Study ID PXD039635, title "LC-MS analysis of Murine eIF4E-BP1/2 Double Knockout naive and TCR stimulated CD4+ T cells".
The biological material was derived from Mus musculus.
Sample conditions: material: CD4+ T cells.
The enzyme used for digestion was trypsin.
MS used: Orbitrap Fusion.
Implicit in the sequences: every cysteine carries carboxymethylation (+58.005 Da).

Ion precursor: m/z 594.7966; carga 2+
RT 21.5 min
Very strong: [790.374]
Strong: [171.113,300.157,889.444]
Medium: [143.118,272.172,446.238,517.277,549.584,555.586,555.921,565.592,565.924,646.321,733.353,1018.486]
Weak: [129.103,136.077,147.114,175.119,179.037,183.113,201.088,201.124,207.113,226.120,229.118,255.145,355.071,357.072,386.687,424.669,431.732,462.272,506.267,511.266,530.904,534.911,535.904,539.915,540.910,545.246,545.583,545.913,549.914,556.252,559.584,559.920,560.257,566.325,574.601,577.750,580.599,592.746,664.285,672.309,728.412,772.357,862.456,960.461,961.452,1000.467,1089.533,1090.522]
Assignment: VAEVGSEASSPR (prob. 0.99)
Mods: none
Formula: C48H81N15O20
Calculated monoisotopic mass: 1187.5782 Da
Error: +0.4 ppm
Explained intensity: 58%
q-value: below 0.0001
Protein match: Docking protein 2 (Dok2, O70469)
Protein's organism: Mus musculus
Residues whose order the peaks leave open: none
Fragment assignments: 143.118 (a2); 171.113 (b2); 175.119 (y1); 201.088 (internal AE); 201.124 (internal EV-CO); 229.118 (internal EV); 255.145 (y2-NH3); 272.172 (y2); 300.157 (b3); 386.687 (y8-H2O^2+); 446.238 (y4); 517.277 (y5); 646.321 (y6); 733.353 (y7); 772.357 (y8-H2O); 790.374 (y8); 889.444 (y9); 1000.467 (y10-H2O); 1018.486 (y10); 1089.533 (y11)